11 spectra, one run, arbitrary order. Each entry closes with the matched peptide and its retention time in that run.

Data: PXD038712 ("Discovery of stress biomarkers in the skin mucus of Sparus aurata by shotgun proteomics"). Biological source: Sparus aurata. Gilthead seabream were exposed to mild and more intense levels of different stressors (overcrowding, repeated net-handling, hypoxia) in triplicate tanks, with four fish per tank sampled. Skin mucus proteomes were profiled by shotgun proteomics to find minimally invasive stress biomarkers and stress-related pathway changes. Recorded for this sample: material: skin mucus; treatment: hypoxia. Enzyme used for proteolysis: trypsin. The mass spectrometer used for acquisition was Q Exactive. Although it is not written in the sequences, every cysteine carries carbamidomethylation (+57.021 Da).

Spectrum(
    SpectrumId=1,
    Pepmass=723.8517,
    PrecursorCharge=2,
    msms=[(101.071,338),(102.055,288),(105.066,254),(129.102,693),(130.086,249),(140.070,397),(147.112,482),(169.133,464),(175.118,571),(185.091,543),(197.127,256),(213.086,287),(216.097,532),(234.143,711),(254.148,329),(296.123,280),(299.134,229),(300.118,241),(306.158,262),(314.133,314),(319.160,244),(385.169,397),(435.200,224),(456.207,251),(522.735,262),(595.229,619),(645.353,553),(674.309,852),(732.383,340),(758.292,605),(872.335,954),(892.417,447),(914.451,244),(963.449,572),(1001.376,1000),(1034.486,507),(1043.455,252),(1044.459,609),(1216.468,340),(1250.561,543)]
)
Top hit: VPSEAACSPSNISK
P(correct): 0.99
Labelled peaks:
147.112 y1 +K
234.143 y2 +S
645.353 y6
732.383 y7 +S
892.417 y8 +C
963.449 y9 +A
1034.486 y10 +A
1250.561 y12 +SE
674.309 y13^2 +P
197.127 b2 +VP
129.102 y1-H2O
130.086 y1-NH3
169.133 a2
296.123 internal PSE-H2O
299.134 internal PSN
314.133 internal PSE
385.169 internal PSEA
456.207 internal PSEAA
102.055 immonium E
Likely also present: ETSQENYCEMR, 2+, precursor 723.78. Ions: y1 175.118, y2 306.158, y3 435.200, y4 595.229, y5 758.292, y6 872.335, y7 1001.376, y9 1216.468
Recorded at 27.9 min

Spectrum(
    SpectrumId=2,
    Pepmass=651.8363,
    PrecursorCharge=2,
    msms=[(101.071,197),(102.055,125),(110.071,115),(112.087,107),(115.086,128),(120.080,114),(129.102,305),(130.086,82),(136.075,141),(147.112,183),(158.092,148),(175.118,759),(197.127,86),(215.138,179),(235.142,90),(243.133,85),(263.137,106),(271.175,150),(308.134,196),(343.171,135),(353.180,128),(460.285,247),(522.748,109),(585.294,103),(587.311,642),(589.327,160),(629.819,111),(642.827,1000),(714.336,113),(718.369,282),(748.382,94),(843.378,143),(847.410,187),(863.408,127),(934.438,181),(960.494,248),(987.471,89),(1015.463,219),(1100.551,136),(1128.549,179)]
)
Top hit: EGRLEEETALR
P(correct): 0.99
Labelled peaks:
175.118 y1 +R
460.285 y4 +TAL
589.327 y5 +E
718.369 y6 +E
847.410 y7 +E
960.494 y8 +L
587.311 y10^2 +GR
343.171 b3 +EGR
585.294 b5 +LE
714.336 b6 +E
843.378 b7 +E
1015.463 b9 +TA
1128.549 b10 +L
158.092 y1-NH3
271.175 y2-NH3
102.055 a1
987.471 a9
1100.551 a10
642.827 parent-H2O^2
215.138 internal LE-CO
243.133 internal LE
112.087 immonium R-NH3
Recorded at 36.4 min

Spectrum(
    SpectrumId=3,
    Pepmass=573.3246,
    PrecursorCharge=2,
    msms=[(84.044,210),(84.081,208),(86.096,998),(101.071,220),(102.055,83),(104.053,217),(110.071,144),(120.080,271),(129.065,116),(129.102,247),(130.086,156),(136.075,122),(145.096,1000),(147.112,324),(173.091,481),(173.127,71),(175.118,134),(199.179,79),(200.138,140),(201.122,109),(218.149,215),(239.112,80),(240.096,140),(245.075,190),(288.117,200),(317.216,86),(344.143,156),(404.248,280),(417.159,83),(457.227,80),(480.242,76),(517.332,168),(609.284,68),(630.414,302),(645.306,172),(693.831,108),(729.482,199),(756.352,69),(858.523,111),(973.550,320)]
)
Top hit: TADEVLISGIK
P(correct): 0.99
Labelled peaks:
147.112 y1 +K
317.216 y3 +GI
404.248 y4 +S
517.332 y5 +I
630.414 y6 +L
729.482 y7 +V
858.523 y8 +E
973.550 y9 +D
173.091 b2 +TA
288.117 b3 +D
417.159 b4 +E
129.102 y1-H2O
130.086 y1-NH3
145.096 a2
173.127 internal IS-CO
201.122 internal IS
245.075 internal DE
344.143 internal DEV
457.227 internal DEVL
84.044 immonium E-H2O
84.081 immonium K-NH3
86.096 immonium L/I
102.055 immonium E
Recorded at 75.9 min

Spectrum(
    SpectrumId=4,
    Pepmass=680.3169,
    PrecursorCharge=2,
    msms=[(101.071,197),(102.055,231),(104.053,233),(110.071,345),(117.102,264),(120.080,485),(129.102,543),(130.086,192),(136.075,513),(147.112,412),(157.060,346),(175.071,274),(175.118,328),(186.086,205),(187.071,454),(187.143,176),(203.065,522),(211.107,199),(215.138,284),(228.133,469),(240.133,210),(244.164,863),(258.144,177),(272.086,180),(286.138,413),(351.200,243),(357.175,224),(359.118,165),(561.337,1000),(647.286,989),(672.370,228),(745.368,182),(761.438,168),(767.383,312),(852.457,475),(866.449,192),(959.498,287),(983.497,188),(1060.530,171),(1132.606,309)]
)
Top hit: SDSSMYQPLGFK
P(correct): 0.99
Labelled peaks:
147.112 y1 +K
351.200 y3 +GF
561.337 y5 +PL
852.457 y7 +YQ
983.497 y8 +M
203.065 b2 +SD
129.102 y1-H2O
130.086 y1-NH3
672.370 y6-NH3
272.086 b3-H2O
359.118 b4-H2O
175.071 a2
101.071 immonium Q
104.053 immonium M
120.080 immonium F
136.075 immonium Y
Recorded at 85.0 min

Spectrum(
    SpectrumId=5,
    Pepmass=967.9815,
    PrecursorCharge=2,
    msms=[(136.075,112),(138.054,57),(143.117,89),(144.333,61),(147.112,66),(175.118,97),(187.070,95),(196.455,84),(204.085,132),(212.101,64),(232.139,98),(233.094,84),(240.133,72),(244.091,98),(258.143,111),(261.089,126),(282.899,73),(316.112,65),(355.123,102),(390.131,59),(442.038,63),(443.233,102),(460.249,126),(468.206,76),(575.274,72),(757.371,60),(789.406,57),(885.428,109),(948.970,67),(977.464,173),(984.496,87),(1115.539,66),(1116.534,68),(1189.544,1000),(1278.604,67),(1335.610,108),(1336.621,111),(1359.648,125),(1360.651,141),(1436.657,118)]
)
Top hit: AVSLQTGYMVQWQGPNR
P(correct): 0.99
Labelled peaks:
175.118 y1 +R
443.233 y4 +GPN
757.371 y6 +WQ
885.428 y7 +Q
984.496 y8 +V
1115.539 y9 +M
1278.604 y10 +Y
1335.610 y11 +G
1436.657 y12 +T
258.143 b3 +AVS
240.133 b3-H2O
143.117 a2
136.075 immonium Y
1116.534 y9 iso1
1336.621 y11 iso1
Likely also present: MEEGEGLPDGMTLDVEGR, 2+, precursor 967.93. Ions: y2 232.139, b2 261.089, b3 390.131, y4 460.249, y5 575.274, y7 789.406, y9 977.464, y11 1189.544, y13 1359.648
Recorded at 108.9 min

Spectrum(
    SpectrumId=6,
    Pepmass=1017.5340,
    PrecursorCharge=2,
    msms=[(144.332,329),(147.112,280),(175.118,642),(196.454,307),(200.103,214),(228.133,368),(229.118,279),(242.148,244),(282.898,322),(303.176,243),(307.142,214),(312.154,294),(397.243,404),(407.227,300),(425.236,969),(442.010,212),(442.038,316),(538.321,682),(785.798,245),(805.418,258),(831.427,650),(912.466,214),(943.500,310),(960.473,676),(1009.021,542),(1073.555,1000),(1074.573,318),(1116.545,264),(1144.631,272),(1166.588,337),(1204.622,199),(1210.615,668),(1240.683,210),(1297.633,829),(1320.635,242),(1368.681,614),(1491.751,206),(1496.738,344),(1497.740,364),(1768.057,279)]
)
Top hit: (pyro)-QLSLLQASHLESEQALQR
P(correct): 0.99
Labelled peaks:
175.118 y1 +R
303.176 y2 +Q
831.427 y7
960.473 y8 +E
1073.555 y9 +L
1210.615 y10 +H
1297.633 y11 +S
1368.681 y12 +A
1496.738 y13 +Q
805.418 y14^2 +L
312.154 b3 +(pyro)-QLS
425.236 b4 +L
538.321 b5 +L
407.227 b4-H2O
943.500 b9-H2O
397.243 a4
1009.021 parent-NH3^2
200.103 internal QA
242.148 internal LQ
1497.740 y13 iso1
Recorded at 125.7 min

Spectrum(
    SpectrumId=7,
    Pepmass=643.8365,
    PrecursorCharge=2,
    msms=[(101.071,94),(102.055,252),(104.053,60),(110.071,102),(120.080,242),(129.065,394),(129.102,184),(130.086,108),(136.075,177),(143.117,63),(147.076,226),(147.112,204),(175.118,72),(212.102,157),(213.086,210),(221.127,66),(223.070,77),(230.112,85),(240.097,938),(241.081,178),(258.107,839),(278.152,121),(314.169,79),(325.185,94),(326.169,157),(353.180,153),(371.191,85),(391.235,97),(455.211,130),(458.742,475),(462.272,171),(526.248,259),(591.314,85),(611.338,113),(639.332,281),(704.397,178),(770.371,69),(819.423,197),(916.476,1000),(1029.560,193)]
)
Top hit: EQLPDLEALMK
P(correct): 0.99
Labelled peaks:
147.112 y1 +K
278.152 y2 +M
391.235 y3 +L
462.272 y4 +A
591.314 y5 +E
704.397 y6 +L
819.423 y7 +D
916.476 y8 +P
458.742 y8^2
1029.560 y9 +L
258.107 b2 +EQ
371.191 b3 +L
129.102 y1-H2O
130.086 y1-NH3
240.097 b2-H2O
241.081 b2-NH3
353.180 b3-H2O
102.055 a1
230.112 a2
213.086 internal PD
314.169 internal LEA
326.169 internal LPD
455.211 internal PDLE
526.248 internal PDLEA
639.332 internal PDLEAL
101.071 immonium Q
104.053 immonium M
Recorded at 127.9 min

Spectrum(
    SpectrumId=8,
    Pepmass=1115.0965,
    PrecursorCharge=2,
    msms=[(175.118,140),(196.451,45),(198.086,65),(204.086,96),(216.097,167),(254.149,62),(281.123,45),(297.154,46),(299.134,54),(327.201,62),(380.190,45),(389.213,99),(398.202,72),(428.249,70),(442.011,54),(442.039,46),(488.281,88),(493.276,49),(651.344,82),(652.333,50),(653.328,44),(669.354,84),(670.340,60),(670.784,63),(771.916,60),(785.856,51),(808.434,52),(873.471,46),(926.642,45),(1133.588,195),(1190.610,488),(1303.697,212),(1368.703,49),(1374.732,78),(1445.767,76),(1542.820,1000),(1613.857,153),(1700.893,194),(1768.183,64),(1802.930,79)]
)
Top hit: IVNTTSAPAAIGPYSQAVVVDR
P(correct): 0.99
Labelled peaks:
175.118 y1 +R
389.213 y3 +VD
488.281 y4 +V
873.471 y8
1133.588 y10 +PY
1190.610 y11 +G
1303.697 y12 +I
1374.732 y13 +A
1445.767 y14 +A
1542.820 y15 +P
771.916 y15^2
1613.857 y16 +A
1700.893 y17 +S
327.201 b3 +IVN
428.249 b4 +T
669.354 b7-H2O
670.340 b7-NH3
198.086 internal NT-H2O
216.097 internal NT
Recorded at 97.1 min

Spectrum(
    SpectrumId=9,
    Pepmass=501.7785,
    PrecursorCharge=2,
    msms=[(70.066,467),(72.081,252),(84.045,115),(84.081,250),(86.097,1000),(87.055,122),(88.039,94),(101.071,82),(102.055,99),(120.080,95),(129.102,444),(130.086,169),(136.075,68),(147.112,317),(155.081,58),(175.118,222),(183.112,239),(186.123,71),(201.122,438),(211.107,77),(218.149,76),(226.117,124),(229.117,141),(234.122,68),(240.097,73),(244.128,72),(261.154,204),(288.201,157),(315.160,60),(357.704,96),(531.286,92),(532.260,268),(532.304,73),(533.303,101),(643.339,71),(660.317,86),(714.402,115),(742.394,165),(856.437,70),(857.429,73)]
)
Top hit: NFRNPLNK
P(correct): 0.98
Labelled peaks:
147.112 y1 +K
261.154 y2 +N
532.260 b4
315.160 b5^2 +P
742.394 b6 +L
856.437 b7 +N
129.102 y1-H2O
130.086 y1-NH3
244.128 y2-NH3
87.055 a1
234.122 a2
714.402 a6
70.066 immonium P
84.081 immonium K-NH3
86.097 immonium L/I
120.080 immonium F
Recorded at 34.7 min

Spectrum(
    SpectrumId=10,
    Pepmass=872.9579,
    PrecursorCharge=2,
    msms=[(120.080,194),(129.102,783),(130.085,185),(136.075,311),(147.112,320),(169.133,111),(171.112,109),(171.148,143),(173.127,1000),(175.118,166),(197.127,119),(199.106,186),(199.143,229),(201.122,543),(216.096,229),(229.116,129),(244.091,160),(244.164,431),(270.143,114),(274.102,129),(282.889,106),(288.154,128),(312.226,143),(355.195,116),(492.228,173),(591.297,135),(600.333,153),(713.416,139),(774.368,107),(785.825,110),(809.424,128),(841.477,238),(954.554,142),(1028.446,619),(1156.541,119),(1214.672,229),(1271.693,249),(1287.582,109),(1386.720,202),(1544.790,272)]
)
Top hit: TVSADGPYLQIVEQPK
P(correct): 0.99
Labelled peaks:
147.112 y1 +K
244.164 y2 +P
600.333 y5 +VEQ
713.416 y6 +I
841.477 y7 +Q
954.554 y8 +L
1214.672 y10 +PY
1271.693 y11 +G
1386.720 y12 +D
1544.790 y14 +SA
201.122 b2 +TV
288.154 b3 +S
129.102 y1-H2O
130.085 y1-NH3
355.195 y3-NH3
270.143 b3-H2O
173.127 a2
229.116 internal VE
244.091 internal ADG
274.102 internal SAD
136.075 immonium Y
Recorded at 97.2 min

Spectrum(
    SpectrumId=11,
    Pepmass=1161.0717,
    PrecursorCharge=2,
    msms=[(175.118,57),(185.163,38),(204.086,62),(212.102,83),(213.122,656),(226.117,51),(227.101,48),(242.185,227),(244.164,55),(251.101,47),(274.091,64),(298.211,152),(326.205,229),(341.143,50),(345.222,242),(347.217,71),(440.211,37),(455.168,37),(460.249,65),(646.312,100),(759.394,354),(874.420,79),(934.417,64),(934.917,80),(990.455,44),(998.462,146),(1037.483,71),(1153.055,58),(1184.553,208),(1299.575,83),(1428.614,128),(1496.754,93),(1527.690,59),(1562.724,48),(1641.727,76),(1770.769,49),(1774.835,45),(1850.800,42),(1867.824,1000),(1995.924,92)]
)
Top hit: (ac)-AVIKPENVEDFYDIGEDLGR
P(correct): 0.99
Labelled peaks:
175.118 y1 +R
345.222 y3 +LG
460.249 y4 +D
646.312 y6 +GE
759.394 y7 +I
874.420 y8 +D
1037.483 y9 +Y
1184.553 y10 +F
1299.575 y11 +D
1428.614 y12 +E
1527.690 y13 +V
1641.727 y14 +N
1770.769 y15 +E
1867.824 y16 +P
934.417 y16^2
1995.924 y17 +K
998.462 y17^2
213.122 b2 +(ac)-AV
326.205 b3 +I
1562.724 b13
1850.800 y16-NH3
298.211 a3
227.101 internal PE
242.185 internal IK
341.143 internal PEN
440.211 internal PENV
934.917 y16^2 iso1
Recorded at 144.5 min